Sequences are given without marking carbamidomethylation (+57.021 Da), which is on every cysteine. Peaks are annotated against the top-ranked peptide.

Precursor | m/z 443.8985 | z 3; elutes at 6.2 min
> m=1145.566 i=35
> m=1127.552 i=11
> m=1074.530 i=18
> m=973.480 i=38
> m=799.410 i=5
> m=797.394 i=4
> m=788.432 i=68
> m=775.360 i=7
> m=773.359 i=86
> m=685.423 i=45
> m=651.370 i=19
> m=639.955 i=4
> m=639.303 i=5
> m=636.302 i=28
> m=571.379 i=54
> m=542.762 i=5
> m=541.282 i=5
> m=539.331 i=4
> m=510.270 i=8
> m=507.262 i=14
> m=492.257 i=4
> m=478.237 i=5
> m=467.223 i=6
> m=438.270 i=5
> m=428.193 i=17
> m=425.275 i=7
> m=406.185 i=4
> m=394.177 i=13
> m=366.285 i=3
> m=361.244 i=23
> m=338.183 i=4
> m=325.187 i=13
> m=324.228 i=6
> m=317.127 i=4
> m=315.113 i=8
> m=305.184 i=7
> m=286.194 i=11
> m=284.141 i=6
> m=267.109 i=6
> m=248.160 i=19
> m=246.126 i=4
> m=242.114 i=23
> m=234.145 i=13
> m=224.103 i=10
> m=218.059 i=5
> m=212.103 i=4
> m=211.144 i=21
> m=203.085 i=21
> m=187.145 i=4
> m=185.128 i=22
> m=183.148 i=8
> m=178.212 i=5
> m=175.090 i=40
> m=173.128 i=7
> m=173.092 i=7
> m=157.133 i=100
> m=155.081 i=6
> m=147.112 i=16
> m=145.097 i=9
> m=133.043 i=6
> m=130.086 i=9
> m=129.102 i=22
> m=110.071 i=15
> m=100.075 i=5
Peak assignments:
147.112  y(1) +K
234.145  y(2) +S
394.177  y(3) +C
507.262  y(4) +I
636.302  y(5) +E
773.359  y(6) +H
973.480  y(8) +SL
1074.530  y(9) +T
1145.566  y(10) +A
185.128  b(2) +AI
129.102  y(1)-H2O
130.086  y(1)-NH3
478.237  y(8)-H2O^2
1127.552  y(10)-H2O
157.133  a(2)
145.097  int(AT-CO)
155.081  int(AT-H2O)
173.092  int(AT)
267.109  int(HE)
338.183  int(SLH)
467.223  int(SLHE)
110.071  imm H
133.043  imm C(cam)
Proposed peptide: AIATSLHEICSK [0.99]
Modified residues: only the fixed ones
Molecular formula: C56H96N16O19S
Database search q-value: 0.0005

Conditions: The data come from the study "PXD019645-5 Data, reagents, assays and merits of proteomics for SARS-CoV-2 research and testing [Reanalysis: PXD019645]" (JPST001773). The protein sample was treated with trypsin for digestion. The mass spectrometer was Orbitrap Fusion Lumos.